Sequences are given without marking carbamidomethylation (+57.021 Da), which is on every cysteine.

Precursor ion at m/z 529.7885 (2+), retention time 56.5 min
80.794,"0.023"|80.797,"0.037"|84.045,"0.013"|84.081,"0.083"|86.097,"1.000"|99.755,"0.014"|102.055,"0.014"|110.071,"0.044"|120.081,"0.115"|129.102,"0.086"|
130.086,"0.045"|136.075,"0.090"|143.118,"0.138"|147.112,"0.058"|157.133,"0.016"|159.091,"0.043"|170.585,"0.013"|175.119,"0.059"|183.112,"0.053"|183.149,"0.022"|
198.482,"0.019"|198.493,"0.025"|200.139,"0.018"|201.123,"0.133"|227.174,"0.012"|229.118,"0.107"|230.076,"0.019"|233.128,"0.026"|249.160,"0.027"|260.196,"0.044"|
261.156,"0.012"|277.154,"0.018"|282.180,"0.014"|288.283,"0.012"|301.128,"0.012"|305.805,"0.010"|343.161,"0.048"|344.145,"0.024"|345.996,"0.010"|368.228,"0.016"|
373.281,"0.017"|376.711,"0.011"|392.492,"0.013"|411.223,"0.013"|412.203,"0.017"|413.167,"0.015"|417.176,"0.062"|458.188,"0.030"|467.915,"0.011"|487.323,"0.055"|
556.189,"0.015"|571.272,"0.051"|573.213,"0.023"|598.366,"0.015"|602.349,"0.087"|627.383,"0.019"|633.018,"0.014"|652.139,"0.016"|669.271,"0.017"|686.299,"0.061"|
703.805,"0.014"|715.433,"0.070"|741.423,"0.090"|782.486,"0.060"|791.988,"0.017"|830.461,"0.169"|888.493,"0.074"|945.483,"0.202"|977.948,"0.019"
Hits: {"LDDVEILNK": "high, 99%"}
Protein: SCD domain-containing protein (A0A5K4FCA7)
Location: 1228-1236
Residues the ladder does not order: V4-E5
Fragment matches: {"86.097": "imm. L/I", "945.483": "y8", "830.461": "y7", "201.123": "a2", "229.118": "b2", "129.102": "y1-H2O", "84.081": "imm. K-NH3", "715.433": "y6", "147.112": "y1", "487.323": "y4", "130.086": "y1-NH3", "344.145": "b3", "102.055": "imm. E", "84.045": "imm. E-H2O", "261.156": "y2", "227.174": "int. IL"}

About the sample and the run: Sample source (organism): Schistosoma mansoni. Proteins were cut into peptides with trypsin. Instrument of acquisition: Q Exactive HF.